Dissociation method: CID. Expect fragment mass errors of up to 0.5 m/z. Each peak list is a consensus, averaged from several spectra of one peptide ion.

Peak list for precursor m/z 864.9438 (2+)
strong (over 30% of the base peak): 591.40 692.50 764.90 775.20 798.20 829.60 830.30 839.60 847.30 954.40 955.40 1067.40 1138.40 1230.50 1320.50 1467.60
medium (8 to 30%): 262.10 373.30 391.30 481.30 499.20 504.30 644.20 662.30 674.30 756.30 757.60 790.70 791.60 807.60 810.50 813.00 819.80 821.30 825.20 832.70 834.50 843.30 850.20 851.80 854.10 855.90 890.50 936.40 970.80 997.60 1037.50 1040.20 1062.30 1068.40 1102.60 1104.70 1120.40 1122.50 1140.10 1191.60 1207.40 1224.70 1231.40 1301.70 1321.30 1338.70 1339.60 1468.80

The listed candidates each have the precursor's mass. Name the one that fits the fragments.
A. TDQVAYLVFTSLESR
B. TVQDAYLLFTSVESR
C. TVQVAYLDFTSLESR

C (TVQVAYLDFTSLESR).

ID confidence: high
Annotation: y_2 at 262.10, y_3 at 391.30, b_5-H2O at 481.30, b_5 at 499.20, y_4 at 504.30, y_5 at 591.40, b_6-H2O at 644.20, b_6 at 662.30, y_6-H2O at 674.30, y_6 at 692.50, y_13(2+) at 764.90, b_7 at 775.20, y_7 at 839.60, parent-H2O(2+) at 855.90, b_8 at 890.50, y_8-H2O at 936.40, y_8 at 954.40, y_8 isotope at 955.40, b_9 at 1037.50, y_9 at 1067.40, y_9 isotope at 1068.40, b_10 at 1138.40, y_10 at 1230.50, y_10 isotope at 1231.40, y_11 at 1301.70, b_12 at 1338.70, b_12 isotope at 1339.60, b_13 at 1467.60